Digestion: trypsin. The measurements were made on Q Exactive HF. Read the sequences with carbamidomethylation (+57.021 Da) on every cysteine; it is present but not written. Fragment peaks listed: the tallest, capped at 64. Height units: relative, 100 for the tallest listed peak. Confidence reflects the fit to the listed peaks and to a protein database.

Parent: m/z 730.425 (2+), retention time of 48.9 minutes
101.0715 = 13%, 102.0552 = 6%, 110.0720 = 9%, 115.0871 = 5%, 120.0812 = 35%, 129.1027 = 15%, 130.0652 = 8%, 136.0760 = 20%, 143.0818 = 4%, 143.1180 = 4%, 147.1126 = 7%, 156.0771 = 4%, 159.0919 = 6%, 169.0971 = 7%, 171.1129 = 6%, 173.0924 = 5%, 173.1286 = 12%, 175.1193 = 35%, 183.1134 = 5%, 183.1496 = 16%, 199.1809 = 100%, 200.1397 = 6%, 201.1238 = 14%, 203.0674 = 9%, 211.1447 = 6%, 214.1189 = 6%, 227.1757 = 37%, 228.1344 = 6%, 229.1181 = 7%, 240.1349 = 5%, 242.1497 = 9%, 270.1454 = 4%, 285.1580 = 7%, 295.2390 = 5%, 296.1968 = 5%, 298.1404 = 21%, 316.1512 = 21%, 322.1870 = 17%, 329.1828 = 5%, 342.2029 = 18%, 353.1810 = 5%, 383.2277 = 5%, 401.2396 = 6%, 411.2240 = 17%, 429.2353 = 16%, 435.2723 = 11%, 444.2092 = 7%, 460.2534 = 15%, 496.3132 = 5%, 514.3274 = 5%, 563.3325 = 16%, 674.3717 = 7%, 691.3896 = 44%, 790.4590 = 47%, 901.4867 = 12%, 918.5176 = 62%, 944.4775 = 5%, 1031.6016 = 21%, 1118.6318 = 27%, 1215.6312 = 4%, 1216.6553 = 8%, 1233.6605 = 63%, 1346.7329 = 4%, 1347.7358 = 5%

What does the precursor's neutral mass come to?
It is 1458.835 Da, since (m/z − 1.00728) × 2 gives that value.

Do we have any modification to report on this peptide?
Nope.

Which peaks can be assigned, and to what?
175.1193: y1
322.1870: y2
435.2723: y3
563.3325: y4
691.3896: y5
790.4590: y6
918.5176: y7
1031.6016: y8
1118.6318: y9
1233.6605: y10
1346.7329: y11
227.1757: b2
342.2029: b3
429.2353: b4
901.4867: y7-17
411.2240: b4-18
199.1809: a2
401.2396: a4
173.1286: internal-SL-28
183.1134: internal-SL-18
200.1397: internal-QV-28
201.1238: internal-SL
203.0674: internal-DS
228.1344: internal-QV
229.1181: internal-LD
242.1497: internal-LQ
298.1404: internal-LDS-18
316.1512: internal-LDS
329.1828: internal-SLQ
444.2092: internal-DSLQ
101.0715: imm(Q)
120.0812: imm(F)
1347.7358: y11 iso1

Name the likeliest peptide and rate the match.
- LLDSLQVQQLFR | 99%

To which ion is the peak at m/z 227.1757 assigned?
Peak m/z 227.1757 -> b2: the first 2 residues (LL), charge 1+.

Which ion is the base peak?
It is a2 at m/z 199.1809: the first 2 residues (LL), charge 1+, minus CO.

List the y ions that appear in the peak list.
y1, y2, y3, y4, y5, y6, y7, y8, y9, y10 and y11.

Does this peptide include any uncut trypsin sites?
No site was missed.